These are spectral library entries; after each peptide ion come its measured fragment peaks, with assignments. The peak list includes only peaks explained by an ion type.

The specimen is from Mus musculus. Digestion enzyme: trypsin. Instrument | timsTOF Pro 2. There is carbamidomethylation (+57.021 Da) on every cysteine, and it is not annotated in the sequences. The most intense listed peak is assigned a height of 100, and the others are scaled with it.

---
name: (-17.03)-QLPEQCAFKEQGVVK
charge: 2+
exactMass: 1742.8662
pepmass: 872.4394
mz_values: [227.101,246.178,322.174,345.247,355.158,402.268,423.222,443.224,451.218,513.303,530.330,579.275,583.300,586.231,607.776,638.328,638.820,641.361,647.332,659.373,700.308,733.296,739.307,751.369,751.869,760.380,787.468,810.348,863.433,863.924,934.536,957.410,1005.575,1165.606,1214.548,1293.670,1342.614,1399.633,1400.626,1498.688,1499.703,1597.763,1598.772]
intensity_values: [6,13,13,4,36,19,7,5,4,5,19,12,4,7,5,4,12,10,16,12,5,14,24,4,13,100,32,5,7,16,27,8,29,30,15,5,11,6,6,4,7,5,8]
ion: ["internal-PE","y(2)","b(3)","y(3)","internal-PEQ","y(4)","a(4)","internal-KEQG","b(4)","y(5)-NH3","y(5)","b(5)","y(10)++","internal-PEQCA","b(10)++","y(11)-H2O++","y(11)-NH3++","y(6)-H2O","y(11)++","y(6)","b(12)++","internal-PEQCAF","b(6)","y(13)-H2O++","y(13)-NH3++","y(13)++","y(7)","b(7)","parent-H2O++","parent-NH3++","y(8)","b(8)","y(9)","y(10)","b(10)","y(11)","b(11)","b(12)","b(12) 13C","b(13)","b(13) 13C","b(14)","b(14) 13C"]
Chance of being right: 99%